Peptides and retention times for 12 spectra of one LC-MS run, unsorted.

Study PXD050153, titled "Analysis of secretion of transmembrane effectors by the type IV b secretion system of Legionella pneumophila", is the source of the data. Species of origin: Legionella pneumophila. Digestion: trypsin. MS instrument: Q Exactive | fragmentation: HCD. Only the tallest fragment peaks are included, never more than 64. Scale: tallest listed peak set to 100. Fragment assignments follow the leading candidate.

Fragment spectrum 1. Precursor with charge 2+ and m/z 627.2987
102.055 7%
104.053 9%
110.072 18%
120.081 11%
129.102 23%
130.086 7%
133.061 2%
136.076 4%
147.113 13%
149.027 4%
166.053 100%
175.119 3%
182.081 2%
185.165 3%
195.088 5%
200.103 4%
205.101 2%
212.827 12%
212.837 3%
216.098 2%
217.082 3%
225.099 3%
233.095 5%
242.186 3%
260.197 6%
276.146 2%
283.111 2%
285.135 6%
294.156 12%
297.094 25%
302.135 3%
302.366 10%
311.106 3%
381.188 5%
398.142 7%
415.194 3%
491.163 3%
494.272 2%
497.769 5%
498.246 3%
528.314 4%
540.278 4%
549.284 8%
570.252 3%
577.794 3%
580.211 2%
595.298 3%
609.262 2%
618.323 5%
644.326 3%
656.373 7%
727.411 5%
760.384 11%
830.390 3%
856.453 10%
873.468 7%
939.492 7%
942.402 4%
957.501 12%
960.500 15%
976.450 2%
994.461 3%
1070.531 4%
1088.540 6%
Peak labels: {"y1 +M[Oxidation]": 166.05, "y2 +M": 297.09, "y3 +T": 398.14, "b2 +KL": 242.19, "b5 +SQA": 528.31, "b6 +Q": 656.37, "b7 +A": 727.41, "b8 +E": 856.45, "b9 +T": 957.50, "b10 +M": 1088.54, "y2-CH4SO": 233.10, "y5-H2O": 580.21, "b9-H2O": 939.49, "b10-H2O": 1070.53, "p-CH4SO 2+": 595.30, "int. QA": 200.10, "int. SQ": 216.10, "int. AET": 302.14, "int. SQAQ": 415.19, "immonium E": 102.06, "immonium M": 104.05}
Peptide: KLSQAQAETMM[Oxidation]
Confidence: confident
Elution time: 12.3 minutes

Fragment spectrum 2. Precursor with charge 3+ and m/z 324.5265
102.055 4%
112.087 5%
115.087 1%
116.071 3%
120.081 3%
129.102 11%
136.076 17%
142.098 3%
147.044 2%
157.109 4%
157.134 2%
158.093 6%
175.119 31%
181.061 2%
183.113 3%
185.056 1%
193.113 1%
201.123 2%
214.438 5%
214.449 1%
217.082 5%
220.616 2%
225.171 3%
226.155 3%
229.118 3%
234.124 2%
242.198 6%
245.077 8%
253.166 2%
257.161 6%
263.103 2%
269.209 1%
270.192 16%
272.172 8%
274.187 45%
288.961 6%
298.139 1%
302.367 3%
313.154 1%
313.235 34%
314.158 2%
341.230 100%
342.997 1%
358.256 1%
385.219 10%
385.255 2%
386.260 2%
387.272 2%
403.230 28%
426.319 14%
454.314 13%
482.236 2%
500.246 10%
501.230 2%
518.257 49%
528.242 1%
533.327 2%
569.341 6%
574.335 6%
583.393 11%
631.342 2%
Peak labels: {"y1 +R": 175.12, "y2 +V": 274.19, "y3 +E": 403.23, "y4 +D": 518.26, "y5 +I": 631.34, "b2 +RL": 270.19, "b3 +A": 341.23, "b4 +I": 454.31, "b5 +D": 569.34, "y1-H2O": 157.11, "y1-NH3": 158.09, "y2-NH3": 257.16, "y3-H2O": 385.22, "y3-H2O 2+": 193.11, "y4-H2O": 500.25, "y4-NH3": 501.23, "b2-NH3": 253.17, "a2": 242.20, "a3": 313.24, "a4": 426.32, "int. ID-CO": 201.12, "int. DE-CO": 217.08, "int. ID": 229.12, "int. DE": 245.08, "immonium E": 102.06, "immonium R-NH3": 112.09}
Peptide: RLAIDEVR
Confidence: confident
Elution time: 16.9 minutes

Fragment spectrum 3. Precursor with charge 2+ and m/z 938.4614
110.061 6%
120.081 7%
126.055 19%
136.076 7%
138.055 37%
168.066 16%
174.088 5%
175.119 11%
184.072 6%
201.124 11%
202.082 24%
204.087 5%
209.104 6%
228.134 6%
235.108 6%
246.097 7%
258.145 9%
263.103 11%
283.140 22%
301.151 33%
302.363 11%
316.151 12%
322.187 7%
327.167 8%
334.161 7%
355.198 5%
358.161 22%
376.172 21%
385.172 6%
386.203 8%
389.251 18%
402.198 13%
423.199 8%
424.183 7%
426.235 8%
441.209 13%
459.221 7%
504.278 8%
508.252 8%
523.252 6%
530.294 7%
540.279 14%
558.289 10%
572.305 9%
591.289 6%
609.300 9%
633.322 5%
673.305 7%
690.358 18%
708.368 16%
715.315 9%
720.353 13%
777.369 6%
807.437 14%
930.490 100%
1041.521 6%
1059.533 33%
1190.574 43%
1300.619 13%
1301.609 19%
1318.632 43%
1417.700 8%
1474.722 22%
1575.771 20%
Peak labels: {"y1 +R": 175.12, "y3 +TL": 389.25, "y4 +D": 504.28, "y5 +E": 633.32, "y6 +S": 720.35, "y8 +PL": 930.49, "y9 +E": 1059.53, "y10 +M": 1190.57, "y11 +Q": 1318.63, "y12 +V": 1417.70, "y13 +G": 1474.72, "y14 +T": 1575.77, "b2 +NS": 202.08, "b3 +V": 301.15, "b4 +T": 402.20, "b5 +G": 459.22, "b6 +V": 558.29, "y9-H2O": 1041.52, "y11-H2O": 1300.62, "y11-NH3": 1301.61, "b2-H2O": 184.07, "b3-H2O": 283.14, "b4-NH3": 385.17, "b5-H2O": 441.21, "b6-H2O": 540.28, "a2": 174.09, "a6": 530.29, "int. VT": 201.12, "int. VQ": 228.13, "int. VTG": 258.15, "int. TGVQ": 386.20}
Peptide: NSVTGVQMEPLSEDTLR
Confidence: confident
Elution time: 32.1 minutes

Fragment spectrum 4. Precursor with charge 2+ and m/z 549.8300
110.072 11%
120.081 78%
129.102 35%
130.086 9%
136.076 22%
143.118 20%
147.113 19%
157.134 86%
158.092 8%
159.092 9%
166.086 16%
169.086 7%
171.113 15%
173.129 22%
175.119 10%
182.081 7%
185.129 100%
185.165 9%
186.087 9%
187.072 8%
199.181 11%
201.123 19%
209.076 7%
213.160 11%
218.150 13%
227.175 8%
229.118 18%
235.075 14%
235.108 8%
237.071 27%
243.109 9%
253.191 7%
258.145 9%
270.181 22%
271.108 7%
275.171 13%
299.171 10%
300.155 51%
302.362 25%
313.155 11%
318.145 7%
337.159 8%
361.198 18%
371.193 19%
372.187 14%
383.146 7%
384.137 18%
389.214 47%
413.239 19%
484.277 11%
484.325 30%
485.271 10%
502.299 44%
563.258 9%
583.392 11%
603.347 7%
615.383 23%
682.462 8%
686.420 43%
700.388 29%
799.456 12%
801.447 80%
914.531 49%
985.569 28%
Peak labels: {"y1 +K": 147.11, "y2 +Q": 275.17, "y3 +N": 389.21, "y4 +I": 502.30, "y5 +I": 615.38, "y6 +A": 686.42, "y7 +D": 801.45, "y8 +I": 914.53, "y9 +A": 985.57, "b2 +IA": 185.13, "b4 +ID": 413.24, "b5 +A": 484.28, "y1-H2O": 129.10, "y1-NH3": 130.09, "y2-NH3": 258.15, "y3-NH3": 372.19, "y4-NH3": 485.27, "a2": 157.13, "int. DA": 187.07, "int. II-CO": 199.18, "int. ID-CO": 201.12, "int. II": 227.18, "int. ID": 229.12, "int. NQ": 243.11, "int. AID": 300.16, "int. AIDA": 371.19}
Peptide: IAIDAIINQK
Confidence: confident
Elution time: 32.1 minutes

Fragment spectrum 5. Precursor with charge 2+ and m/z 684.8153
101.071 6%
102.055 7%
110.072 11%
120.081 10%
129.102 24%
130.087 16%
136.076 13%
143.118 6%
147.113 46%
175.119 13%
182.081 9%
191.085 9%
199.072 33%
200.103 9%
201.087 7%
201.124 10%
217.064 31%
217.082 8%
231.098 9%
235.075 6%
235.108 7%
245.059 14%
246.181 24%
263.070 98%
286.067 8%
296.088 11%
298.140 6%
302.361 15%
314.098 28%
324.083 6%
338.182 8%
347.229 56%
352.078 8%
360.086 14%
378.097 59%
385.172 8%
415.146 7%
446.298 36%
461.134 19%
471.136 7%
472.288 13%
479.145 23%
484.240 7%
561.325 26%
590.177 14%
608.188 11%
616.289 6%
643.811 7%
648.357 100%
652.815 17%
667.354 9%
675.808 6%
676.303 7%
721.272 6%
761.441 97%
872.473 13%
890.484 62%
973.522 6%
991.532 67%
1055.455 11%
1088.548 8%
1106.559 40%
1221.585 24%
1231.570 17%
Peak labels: {"y1 +K": 147.11, "y2 +V": 246.18, "y3 +T": 347.23, "y4 +V": 446.30, "y5 +D": 561.33, "y6 +S": 648.36, "y7 +L": 761.44, "y8 +Q[Deamidated]": 890.48, "y9 +T": 991.53, "y10 +D": 1106.56, "y11 +D": 1221.59, "b2 +M[Oxidation]D": 263.07, "b3 +D": 378.10, "b4 +T": 479.15, "b5 +Q[Deamidated]": 608.19, "b6 +L": 721.27, "y1-H2O": 129.10, "y1-NH3": 130.09, "y8-H2O": 872.47, "y9-H2O": 973.52, "y10-H2O": 1088.55, "b2-CH4SO": 199.07, "b2-H2O": 245.06, "b3-CH4SO": 314.10, "b3-H2O": 360.09, "b4-CH4SO": 415.15, "b4-H2O": 461.13, "b5-H2O": 590.18, "a2": 235.08, "p-CH4SO 2+": 652.82, "p-H2O 2+": 675.81, "p-NH3 2+": 676.30, "int. LS": 201.12, "int. DT": 217.08, "int. TQ[Deamidated]": 231.10}
Peptide: M[Oxidation]DDTQ[Deamidated]LSDVTVK
Confidence: confident
Elution time: 21.4 minutes

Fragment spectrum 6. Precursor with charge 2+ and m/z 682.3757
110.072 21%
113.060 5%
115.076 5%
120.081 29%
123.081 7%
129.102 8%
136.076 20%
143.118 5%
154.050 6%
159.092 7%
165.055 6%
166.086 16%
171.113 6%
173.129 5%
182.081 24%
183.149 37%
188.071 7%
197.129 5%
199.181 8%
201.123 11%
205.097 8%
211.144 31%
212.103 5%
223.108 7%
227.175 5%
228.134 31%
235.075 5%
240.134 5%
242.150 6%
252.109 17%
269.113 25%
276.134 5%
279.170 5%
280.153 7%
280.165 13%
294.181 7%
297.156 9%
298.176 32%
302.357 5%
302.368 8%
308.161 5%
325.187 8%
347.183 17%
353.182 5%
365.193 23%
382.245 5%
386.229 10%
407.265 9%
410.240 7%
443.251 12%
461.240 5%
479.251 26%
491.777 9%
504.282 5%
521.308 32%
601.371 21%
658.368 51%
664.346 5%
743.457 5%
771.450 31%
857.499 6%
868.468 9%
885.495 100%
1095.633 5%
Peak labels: {"y1 +Y": 182.08, "y2 +S": 269.11, "y4 +PL": 479.25, "b2 +HN": 252.11, "b3 +L": 365.19, "b6 +PPV": 658.37, "b7 +L": 771.45, "b7 2+": 386.23, "b8 +N": 885.50, "b8 2+": 443.25, "b9 2+ +P": 491.78, "b10 +L": 1095.63, "y4-H2O": 461.24, "b3-H2O": 347.18, "b8-NH3": 868.47, "a7": 743.46, "a8": 857.50, "int. LS-CO": 173.13, "int. LP-CO": 183.15, "int. PV": 197.13, "int. LS": 201.12, "int. LP": 211.14, "int. NP": 212.10, "int. NL": 228.13, "int. PLS-H2O": 280.17, "int. PPV": 294.18, "int. PLS": 298.18, "int. NLP": 325.19, "int. LPPV": 407.27, "int. PPVLN": 521.31, "immonium H": 110.07, "immonium Y": 136.08}
Peptide: HNLPPVLNPLSY
Confidence: confident
Elution time: 42.5 minutes

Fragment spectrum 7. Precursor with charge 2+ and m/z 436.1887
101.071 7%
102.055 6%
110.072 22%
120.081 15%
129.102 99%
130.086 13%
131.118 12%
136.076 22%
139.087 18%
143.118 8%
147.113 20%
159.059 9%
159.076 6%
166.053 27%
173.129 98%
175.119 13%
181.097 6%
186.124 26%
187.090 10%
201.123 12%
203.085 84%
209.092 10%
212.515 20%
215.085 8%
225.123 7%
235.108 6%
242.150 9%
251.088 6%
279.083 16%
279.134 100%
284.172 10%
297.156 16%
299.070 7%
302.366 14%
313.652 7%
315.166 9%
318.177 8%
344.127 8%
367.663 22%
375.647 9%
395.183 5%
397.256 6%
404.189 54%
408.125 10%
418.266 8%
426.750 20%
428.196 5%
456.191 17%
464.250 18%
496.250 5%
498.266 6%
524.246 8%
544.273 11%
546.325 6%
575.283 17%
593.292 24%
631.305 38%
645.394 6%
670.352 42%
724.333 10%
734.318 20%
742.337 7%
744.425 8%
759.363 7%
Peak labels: {"y2 +PY": 279.13, "y4 +GK": 464.25, "y5 +E": 593.29, "y6 +M": 724.33, "b2 +M[Oxidation]M": 279.08, "b3 +E": 408.13, "y5-H2O": 575.28, "b2-CH4SO": 215.09, "b3-CH4SO": 344.13, "a2": 251.09, "p-CH4SO 2+": 404.19, "int. EGK-H2O": 297.16, "int. EGK": 315.17, "immonium E": 102.06, "immonium Y": 136.08}
Peptide: M[Oxidation]MEGKPY
Confidence: probable
Next best: MM[Oxidation]EGKPY (unlikely)
Elution time: 11.4 minutes

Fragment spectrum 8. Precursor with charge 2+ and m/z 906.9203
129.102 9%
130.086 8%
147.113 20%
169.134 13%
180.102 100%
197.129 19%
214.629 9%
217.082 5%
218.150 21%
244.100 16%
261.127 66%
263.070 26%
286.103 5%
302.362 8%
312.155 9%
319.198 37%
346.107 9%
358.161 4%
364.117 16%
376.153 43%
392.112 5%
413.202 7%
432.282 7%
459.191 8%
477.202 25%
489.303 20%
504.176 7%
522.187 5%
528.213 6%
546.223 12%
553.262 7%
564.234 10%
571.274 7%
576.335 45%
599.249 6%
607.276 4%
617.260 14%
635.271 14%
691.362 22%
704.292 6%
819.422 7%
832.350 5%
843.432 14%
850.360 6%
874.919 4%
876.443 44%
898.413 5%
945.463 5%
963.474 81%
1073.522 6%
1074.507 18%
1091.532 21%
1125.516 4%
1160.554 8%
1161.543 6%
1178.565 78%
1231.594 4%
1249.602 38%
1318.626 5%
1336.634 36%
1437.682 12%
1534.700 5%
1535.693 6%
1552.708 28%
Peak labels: {"y1 +K": 147.11, "y2 +A": 218.15, "y3 +T": 319.20, "y4 +L": 432.28, "y5 +G": 489.30, "y6 +S": 576.34, "y7 +D": 691.36, "y8 +Q": 819.42, "y9 +G": 876.44, "y10 +S": 963.47, "y11 +Q": 1091.53, "y12 +S": 1178.57, "y13 +A": 1249.60, "y14 +S": 1336.63, "y15 +T": 1437.68, "y16 +D": 1552.71, "b2 +LM[Oxidation]": 261.13, "b3 +D": 376.15, "b4 +T": 477.20, "b5 +S": 564.23, "b6 +A": 635.27, "b8 +SQ": 850.36, "y1-H2O": 129.10, "y1-NH3": 130.09, "y10-H2O": 945.46, "y11-H2O": 1073.52, "y11-NH3": 1074.51, "y12-H2O": 1160.55, "y12-NH3": 1161.54, "y13-H2O": 1231.59, "y14-H2O": 1318.63, "y16-H2O": 1534.70, "y16-NH3": 1535.69, "b2-CH4SO": 197.13, "b3-CH4SO": 312.16, "b4-CH4SO": 413.20, "b4-H2O": 459.19, "b5-H2O": 546.22, "b6-CH4SO": 571.27, "b6-H2O": 617.26, "b7-H2O": 704.29, "b8-H2O": 832.35, "a6": 607.28, "p-CH4SO 2+": 874.92, "p-NH3 2+": 898.41, "int. DT": 217.08, "int. M[Oxidation]D": 263.07, "int. M[Oxidation]DT-H2O": 346.11, "int. M[Oxidation]DT": 364.12}
Peptide: LM[Oxidation]DTSASQSGQDSGLTAK
Confidence: confident
Elution time: 12.9 minutes

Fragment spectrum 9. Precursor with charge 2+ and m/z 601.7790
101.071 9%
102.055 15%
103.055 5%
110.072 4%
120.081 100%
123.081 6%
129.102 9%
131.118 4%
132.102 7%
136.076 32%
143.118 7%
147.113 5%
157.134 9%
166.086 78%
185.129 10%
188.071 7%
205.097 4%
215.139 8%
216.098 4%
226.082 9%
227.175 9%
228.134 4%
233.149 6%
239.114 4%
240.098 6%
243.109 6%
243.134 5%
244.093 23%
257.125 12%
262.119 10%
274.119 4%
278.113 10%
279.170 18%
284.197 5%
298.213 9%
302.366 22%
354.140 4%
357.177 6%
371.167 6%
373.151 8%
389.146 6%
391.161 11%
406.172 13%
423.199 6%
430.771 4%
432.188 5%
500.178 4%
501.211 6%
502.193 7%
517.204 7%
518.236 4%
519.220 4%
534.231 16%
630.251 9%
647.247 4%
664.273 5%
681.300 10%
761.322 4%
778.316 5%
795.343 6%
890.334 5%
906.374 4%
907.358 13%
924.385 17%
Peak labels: {"y1 +F": 166.09, "y2 +L": 279.17, "b2 +YN": 278.11, "b3 +Q": 406.17, "b4 +Q": 534.23, "b5 +F": 681.30, "b6 +N": 795.34, "b7 +E": 924.39, "b3-NH3": 389.15, "b4-NH3": 517.20, "b5-NH3": 664.27, "b6-NH3": 778.32, "b7-H2O": 906.37, "b7-NH3": 907.36, "int. EL-CO": 215.14, "int. NE-CO": 216.10, "int. NE-H2O": 226.08, "int. NQ": 243.11, "int. EL": 243.13, "int. NE": 244.09, "int. QQ": 257.13, "int. FN": 262.12, "int. NEL": 357.18, "int. NQQ": 371.17, "int. FNE-H2O": 373.15, "int. FNE": 391.16, "int. NQQF": 518.24, "int. QFNE": 519.22, "immonium Q": 101.07, "immonium E": 102.06, "immonium F": 120.08, "immonium Y": 136.08}
Peptide: YNQQFNELF
Confidence: confident
Elution time: 42.5 minutes

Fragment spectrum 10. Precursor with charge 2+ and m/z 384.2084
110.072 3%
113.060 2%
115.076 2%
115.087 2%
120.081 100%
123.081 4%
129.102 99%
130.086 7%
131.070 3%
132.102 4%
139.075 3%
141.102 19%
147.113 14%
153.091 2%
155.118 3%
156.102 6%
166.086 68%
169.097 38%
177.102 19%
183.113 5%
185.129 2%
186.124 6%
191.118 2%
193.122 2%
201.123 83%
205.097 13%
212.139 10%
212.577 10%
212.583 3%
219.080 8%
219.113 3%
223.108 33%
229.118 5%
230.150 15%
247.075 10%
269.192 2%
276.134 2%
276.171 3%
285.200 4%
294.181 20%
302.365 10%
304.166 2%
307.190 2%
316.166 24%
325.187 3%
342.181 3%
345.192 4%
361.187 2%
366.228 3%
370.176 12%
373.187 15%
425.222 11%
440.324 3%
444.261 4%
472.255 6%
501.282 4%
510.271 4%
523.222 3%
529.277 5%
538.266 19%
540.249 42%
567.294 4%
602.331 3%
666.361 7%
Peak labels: {"y1 +F": 166.09, "y2 +G": 223.11, "y3 +F": 370.18, "y5 +PA": 538.27, "y6 +K": 666.36, "b2 +TK": 230.15, "b6": 602.33, "y2-H2O": 205.10, "b2-H2O": 212.14, "int. AFG": 276.13, "int. PAF": 316.17, "int. PAFG": 373.19, "int. KPAF": 444.26, "immonium F": 120.08}
Peptide: TKPAFGF
Confidence: probable
Elution time: 27.1 minutes

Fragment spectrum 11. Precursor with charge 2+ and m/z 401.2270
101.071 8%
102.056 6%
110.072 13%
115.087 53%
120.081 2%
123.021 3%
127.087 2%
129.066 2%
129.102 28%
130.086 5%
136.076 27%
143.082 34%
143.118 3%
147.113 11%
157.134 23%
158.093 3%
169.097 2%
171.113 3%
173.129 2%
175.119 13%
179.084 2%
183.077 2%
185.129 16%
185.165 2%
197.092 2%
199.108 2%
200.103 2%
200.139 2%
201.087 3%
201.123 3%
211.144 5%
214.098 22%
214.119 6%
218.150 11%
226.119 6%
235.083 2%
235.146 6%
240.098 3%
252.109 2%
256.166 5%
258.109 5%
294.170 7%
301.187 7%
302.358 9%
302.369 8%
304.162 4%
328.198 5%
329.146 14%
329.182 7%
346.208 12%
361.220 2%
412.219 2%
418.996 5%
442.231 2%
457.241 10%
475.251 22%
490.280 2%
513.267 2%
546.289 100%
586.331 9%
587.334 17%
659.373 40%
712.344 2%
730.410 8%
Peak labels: {"y1 +K": 147.11, "y2 +A": 218.15, "y3 +Q": 346.21, "y4 +E": 475.25, "y5 +A": 546.29, "y6 +I": 659.37, "y7 +A": 730.41, "b2 +AA": 143.08, "b3 +I": 256.17, "y1-H2O": 129.10, "y1-NH3": 130.09, "y2-H2O": 200.14, "y2-NH3": 201.12, "y3-H2O": 328.20, "y3-NH3": 329.18, "y4-H2O": 457.24, "a2": 115.09, "int. AI-CO": 157.13, "int. AE-H2O": 183.08, "int. AI": 185.13, "int. QA": 200.10, "int. AE": 201.09, "int. EQ-H2O": 240.10, "int. EQ": 258.11, "int. AEQ": 329.15, "int. IAEQ": 442.23, "immonium Q": 101.07, "immonium E": 102.06}
Peptide: AAIAEQAK
Confidence: confident
Elution time: 8.6 minutes

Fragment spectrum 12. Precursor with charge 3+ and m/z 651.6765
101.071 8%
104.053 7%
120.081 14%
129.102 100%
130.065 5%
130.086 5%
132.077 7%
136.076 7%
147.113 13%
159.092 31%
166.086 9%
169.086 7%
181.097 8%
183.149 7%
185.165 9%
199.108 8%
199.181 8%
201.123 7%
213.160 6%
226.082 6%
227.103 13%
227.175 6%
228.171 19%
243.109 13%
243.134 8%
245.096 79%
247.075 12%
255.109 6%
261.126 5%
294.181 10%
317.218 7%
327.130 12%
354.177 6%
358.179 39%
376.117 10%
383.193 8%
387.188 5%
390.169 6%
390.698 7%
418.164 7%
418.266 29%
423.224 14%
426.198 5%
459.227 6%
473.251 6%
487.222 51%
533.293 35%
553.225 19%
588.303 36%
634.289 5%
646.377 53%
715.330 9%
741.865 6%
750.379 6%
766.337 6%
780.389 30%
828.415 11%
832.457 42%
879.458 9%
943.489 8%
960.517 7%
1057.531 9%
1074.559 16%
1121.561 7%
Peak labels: {"y1 +K": 147.11, "y3 +GL": 317.22, "y4 +T": 418.27, "y5 +D": 533.29, "y6 +I": 646.38, "y7 +W": 832.46, "y8 +Q": 960.52, "y9 +N": 1074.56, "y13 2+": 750.38, "b2 +VK": 228.17, "b7": 780.39, "b7 2+": 390.70, "b8 +V": 879.46, "b10 +NQ": 1121.56, "y1-H2O": 129.10, "y1-NH3": 130.09, "y4-NH3 2+": 201.12, "y8-NH3": 943.49, "y9-NH3": 1057.53, "y13-NH3 2+": 741.87, "int. PND": 327.13, "int. IDTG": 387.19, "int. PNDV": 426.20, "int. PEPND": 553.23, "immonium Q": 101.07, "immonium W": 159.09}
Peptide: VKPEPNDVNQWIDTGLK
Confidence: confident
Elution time: 33.2 minutes